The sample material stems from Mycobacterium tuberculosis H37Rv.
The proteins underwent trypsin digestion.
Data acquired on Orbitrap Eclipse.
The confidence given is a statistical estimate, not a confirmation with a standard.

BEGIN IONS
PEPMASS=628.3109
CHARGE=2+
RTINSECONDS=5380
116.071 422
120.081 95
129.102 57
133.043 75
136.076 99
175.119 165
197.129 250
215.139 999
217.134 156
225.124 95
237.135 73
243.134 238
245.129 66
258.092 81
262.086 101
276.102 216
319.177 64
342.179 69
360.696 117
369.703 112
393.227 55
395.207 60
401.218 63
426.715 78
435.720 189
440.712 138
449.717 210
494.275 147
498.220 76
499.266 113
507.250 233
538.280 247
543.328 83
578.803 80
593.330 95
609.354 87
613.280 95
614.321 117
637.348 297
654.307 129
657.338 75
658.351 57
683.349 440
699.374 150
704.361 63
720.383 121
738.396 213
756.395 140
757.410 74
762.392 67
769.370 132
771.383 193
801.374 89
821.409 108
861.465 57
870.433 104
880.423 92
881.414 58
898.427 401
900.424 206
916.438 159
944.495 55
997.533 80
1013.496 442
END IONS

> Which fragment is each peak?
- y1, 116.071
- y2, 276.102
- y5, 613.280
- y7, 769.370
- y8, 916.438
- y9, 1013.496
- y9(2+), 507.250
- b2, 243.134
- y2-H2O, 258.092
- y8-H2O, 898.427
- y8-H2O(2+), 449.717
- b2-H2O, 225.124
- b7-H2O, 762.392
- b8-H2O, 861.465
- a2, 215.139
- GVHV internal, 393.227
- PFGV internal, 401.218
- PFGVH internal, 538.280
- PFGVHV internal, 637.348
- immonium F, 120.081
- immonium C(cam), 133.043

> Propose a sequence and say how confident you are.
ELPFGVHVTC[+57.0215]P
Estimated confidence: confident, 99%

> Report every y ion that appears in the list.
y1, y2, y5, y7, y8 and y9.